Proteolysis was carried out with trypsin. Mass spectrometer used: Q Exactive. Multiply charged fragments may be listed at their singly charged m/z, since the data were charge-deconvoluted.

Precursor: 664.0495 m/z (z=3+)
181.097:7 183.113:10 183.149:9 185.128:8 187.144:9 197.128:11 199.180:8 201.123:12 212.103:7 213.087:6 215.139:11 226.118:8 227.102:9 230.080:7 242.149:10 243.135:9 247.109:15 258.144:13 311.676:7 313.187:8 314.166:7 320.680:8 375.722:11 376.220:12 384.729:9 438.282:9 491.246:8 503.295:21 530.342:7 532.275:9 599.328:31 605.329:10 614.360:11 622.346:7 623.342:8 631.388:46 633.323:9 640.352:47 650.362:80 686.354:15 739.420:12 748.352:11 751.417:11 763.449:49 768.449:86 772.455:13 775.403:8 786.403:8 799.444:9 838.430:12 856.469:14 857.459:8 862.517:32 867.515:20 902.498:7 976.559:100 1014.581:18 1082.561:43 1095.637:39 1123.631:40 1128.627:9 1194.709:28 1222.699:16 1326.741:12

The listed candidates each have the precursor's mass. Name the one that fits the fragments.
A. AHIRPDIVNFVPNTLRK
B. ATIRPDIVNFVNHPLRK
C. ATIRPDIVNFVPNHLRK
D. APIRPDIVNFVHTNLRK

D; APIRPDIVNFVHTNLRK.

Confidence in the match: 99%
Fragment assignments:
ion	m/z
b9	976.559
y6	768.449
b6	650.362
b7	763.449
y5	631.388
b10	1123.631
a10	1095.637
b8	862.517
a11	1194.709
y7	867.515
y8	1014.581
b11	1222.699
PDIVNF internal	686.354
y10²⁺	614.360
y6-NH3	751.417
y6-H2O²⁺	375.722
y6²⁺	384.729
b4	438.282
y9	1128.627
y4	530.342
PD internal	213.087